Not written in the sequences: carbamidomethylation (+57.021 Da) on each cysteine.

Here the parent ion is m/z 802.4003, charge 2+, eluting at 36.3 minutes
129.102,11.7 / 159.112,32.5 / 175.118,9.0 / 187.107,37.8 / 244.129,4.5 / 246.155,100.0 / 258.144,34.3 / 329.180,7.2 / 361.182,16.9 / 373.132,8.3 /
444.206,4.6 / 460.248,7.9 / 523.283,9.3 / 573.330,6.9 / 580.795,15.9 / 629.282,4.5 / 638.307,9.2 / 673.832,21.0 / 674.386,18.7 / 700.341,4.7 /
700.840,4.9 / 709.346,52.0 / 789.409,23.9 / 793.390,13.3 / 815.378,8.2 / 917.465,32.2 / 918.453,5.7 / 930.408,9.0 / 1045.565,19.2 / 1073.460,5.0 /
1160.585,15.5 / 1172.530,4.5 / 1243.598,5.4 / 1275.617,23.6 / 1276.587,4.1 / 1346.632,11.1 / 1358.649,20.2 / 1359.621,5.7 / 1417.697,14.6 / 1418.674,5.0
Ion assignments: {"175.12": "y1", "246.16": "y2", "361.18": "y3", "460.25": "y4", "573.33": "y5", "674.39": "y6", "789.41": "y7", "917.47": "y8", "1045.57": "y9", "523.28": "y9^2", "1160.59": "y10", "580.80": "y10^2", "1275.62": "y11", "638.31": "y11^2", "1346.63": "y12", "673.83": "y12^2", "1417.70": "y13", "709.35": "y13^2", "187.11": "b2", "258.14": "b3", "329.18": "b4", "444.21": "b5", "815.38": "b8", "930.41": "b9", "1243.60": "b12", "1358.65": "b13", "700.34": "y13-18^2", "700.84": "y13-17^2", "159.11": "a2", "793.39": "p-18^2", "244.13": "int(DK)", "373.13": "int(AADD)"}
Top hit: SVAADDKQDTLVDAR [99%]
Mods: none
Monoisotopic mass: 1602.7849 Da
Precursor mass error: +0.7 ppm
Bond coverage: 13 of 14
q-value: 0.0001
Order not shown by the fragments: S1-V2

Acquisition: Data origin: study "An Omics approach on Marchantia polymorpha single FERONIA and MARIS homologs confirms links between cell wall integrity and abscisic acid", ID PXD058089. Sample from Marchantia polymorpha. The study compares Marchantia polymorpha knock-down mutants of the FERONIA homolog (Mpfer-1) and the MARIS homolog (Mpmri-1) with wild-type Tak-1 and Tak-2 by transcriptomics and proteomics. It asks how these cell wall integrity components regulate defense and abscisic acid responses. Proteolysis was carried out with trypsin. The instrument was Q Exactive Plus, and the fragmentation method was HCD.